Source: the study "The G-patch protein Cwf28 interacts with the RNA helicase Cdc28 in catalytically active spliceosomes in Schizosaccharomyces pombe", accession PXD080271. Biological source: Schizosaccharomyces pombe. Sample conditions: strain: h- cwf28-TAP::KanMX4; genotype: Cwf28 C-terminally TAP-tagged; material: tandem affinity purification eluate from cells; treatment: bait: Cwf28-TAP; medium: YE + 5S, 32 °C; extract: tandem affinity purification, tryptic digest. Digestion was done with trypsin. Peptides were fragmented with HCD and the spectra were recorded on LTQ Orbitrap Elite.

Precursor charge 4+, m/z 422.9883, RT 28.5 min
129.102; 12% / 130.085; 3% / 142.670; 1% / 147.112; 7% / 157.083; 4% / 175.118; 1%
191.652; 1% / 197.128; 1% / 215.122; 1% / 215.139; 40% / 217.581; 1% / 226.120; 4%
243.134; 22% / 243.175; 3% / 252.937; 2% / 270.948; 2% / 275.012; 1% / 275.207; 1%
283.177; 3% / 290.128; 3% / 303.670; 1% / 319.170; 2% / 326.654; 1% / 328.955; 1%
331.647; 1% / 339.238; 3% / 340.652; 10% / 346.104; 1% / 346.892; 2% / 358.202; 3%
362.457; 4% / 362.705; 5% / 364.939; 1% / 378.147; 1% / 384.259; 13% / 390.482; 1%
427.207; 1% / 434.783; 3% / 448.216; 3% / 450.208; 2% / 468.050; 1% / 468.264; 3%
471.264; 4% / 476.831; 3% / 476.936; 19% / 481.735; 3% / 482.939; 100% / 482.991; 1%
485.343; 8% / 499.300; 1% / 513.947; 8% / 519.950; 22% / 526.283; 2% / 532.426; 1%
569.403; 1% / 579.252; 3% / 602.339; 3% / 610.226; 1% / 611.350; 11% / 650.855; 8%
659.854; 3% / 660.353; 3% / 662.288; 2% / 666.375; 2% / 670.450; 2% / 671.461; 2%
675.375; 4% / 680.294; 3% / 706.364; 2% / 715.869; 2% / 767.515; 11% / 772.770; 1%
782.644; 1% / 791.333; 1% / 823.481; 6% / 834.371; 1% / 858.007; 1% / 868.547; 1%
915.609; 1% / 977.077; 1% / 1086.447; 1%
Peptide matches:
#1 IEPQSHETPGKPLKK 99%
Formula: C75H125N21O23
Theoretical neutral mass: 1687.9257 Da
Precursor error: -1.0 ppm
Bonds covered: 9 of 14
Protein match: Pre-mRNA-splicing factor ATP-dependent RNA helicase-like protein cdc28 (cdc28, Q10752)
Taxon: Schizosaccharomyces pombe
Termini: one end was not made by the enzyme
Ion assignments:
y13+++: 482.939
a2: 215.139
b2: 243.134
y7++: 384.259
y1-H2O: 129.102
y7: 767.515
y11++: 611.350
y4: 485.343
y1: 147.112
y13++++ iso1: 362.705
int(PQ): 226.120
y12++: 675.375
y13++++: 362.457
y4++: 243.175
int(PQSHE): 579.252
y8++: 434.783
int(KPL): 339.238
int(PQSHET): 680.294
y1-NH3: 130.085
y11-H2O++: 602.339
int(PGK): 283.177
int(PQSH): 450.208
y12-H2O++: 666.375
y9++: 499.300
y2: 275.207